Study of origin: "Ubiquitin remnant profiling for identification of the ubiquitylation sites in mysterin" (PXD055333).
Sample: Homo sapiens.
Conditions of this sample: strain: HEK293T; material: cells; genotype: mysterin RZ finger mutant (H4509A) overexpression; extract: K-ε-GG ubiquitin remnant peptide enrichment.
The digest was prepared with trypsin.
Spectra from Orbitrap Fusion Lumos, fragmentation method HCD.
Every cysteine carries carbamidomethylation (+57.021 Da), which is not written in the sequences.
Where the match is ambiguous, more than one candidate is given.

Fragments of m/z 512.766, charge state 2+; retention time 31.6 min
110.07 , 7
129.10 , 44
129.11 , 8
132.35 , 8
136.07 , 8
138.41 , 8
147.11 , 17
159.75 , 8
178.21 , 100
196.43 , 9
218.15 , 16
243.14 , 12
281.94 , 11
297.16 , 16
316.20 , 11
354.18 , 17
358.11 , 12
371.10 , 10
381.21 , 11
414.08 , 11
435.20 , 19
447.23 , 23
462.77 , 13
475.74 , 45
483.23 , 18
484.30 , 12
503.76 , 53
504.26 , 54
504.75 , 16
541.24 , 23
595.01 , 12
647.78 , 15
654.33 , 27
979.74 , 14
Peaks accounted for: 147.11 = y(1)+ +K, 218.15 = y(2)+ +A, 381.21 = y(3)+ +Y, 541.24 = y(4)+ +C, 654.33 = y(5)+ +I, 129.10 = y(1)-H2O+, 354.18 = b(2)-NH3+, 503.76 = precursor-H2O++, 504.26 = precursor-NH3++, 136.07 = imm Y
Sequence: QK(gg)ICYAK (99%)
Theoretical neutral mass: 1023.5172 Da
Share of listed intensity explained: 39%
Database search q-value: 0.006
Protein: DNA-dependent protein kinase catalytic subunit (PRKDC, P78527)
Taxon: Homo sapiens
Order not shown by the fragments: Q1-K2